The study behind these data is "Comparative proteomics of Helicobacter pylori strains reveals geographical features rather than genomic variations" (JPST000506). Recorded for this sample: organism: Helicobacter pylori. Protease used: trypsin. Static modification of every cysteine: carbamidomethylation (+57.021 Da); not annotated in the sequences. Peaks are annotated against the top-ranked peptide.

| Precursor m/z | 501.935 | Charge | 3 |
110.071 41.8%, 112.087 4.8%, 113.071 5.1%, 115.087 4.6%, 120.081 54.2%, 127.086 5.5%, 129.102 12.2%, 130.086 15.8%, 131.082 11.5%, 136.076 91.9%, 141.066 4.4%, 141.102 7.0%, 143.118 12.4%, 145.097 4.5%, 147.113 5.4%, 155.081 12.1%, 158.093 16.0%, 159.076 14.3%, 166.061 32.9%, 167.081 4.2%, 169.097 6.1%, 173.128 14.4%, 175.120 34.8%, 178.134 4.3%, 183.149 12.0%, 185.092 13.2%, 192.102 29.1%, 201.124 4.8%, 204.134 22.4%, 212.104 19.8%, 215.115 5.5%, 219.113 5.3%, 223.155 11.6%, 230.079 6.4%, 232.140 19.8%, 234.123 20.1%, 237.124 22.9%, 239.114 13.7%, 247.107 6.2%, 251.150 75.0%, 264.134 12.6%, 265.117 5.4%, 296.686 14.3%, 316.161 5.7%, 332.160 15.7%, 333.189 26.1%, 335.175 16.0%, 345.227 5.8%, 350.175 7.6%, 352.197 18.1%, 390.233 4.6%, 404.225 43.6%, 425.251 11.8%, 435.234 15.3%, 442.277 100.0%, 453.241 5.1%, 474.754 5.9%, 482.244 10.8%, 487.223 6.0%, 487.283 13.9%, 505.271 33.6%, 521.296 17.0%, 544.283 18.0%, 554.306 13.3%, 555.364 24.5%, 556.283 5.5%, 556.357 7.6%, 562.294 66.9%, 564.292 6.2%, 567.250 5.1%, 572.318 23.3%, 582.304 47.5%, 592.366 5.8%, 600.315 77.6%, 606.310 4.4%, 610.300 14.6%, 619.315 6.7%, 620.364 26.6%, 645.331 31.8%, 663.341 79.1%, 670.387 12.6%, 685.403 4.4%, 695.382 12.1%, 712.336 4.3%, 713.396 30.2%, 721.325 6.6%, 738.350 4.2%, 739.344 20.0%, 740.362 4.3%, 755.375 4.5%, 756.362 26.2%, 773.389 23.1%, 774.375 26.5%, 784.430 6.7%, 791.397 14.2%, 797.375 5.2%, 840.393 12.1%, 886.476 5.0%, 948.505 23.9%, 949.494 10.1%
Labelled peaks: 110.071 = immonium H; 112.087 = immonium R-NH3; 120.081 = immonium F; 131.082 = TG-CO internal; 141.066 = TG-H2O internal; 158.093 = y1-NH3+; 159.076 = TG internal; 175.120 = y1+; 215.115 = y2-NH3+; 223.155 = a2+; 232.140 = y2+; 239.114 = HT internal; 251.150 = b2+; 316.161 = y3-NH3+; 333.189 = y3+; 352.197 = b3+; 404.225 = y4+; 425.251 = a4+; 435.234 = b4-H2O+; 453.241 = b4+; 505.271 = y5+; 544.283 = y6-H2O+; 562.294 = y6+; 572.318 = a5+; 582.304 = b5-H2O+; 600.315 = b5+; 645.331 = y7-H2O+; 663.341 = y7+; 685.403 = a6+; 695.382 = b6-H2O+; 713.396 = b6+; 773.389 = y8-H2O+; 774.375 = y8-NH3+; 791.397 = y8+; 886.476 = y9-H2O+
Best candidate: IHTTFIQTGTATGR
Match confidence: firm, 99%
PTMs: none
Elemental formula: C65H106N20O21
Matched intensity: 51%
Bond coverage: 12 of 13
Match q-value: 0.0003
From protein: DNA polymerase I (polA, P56105)
Protein positions: 620-633
Protein's organism: Helicobacter pylori
Measured neutral mass: 1502.783 Da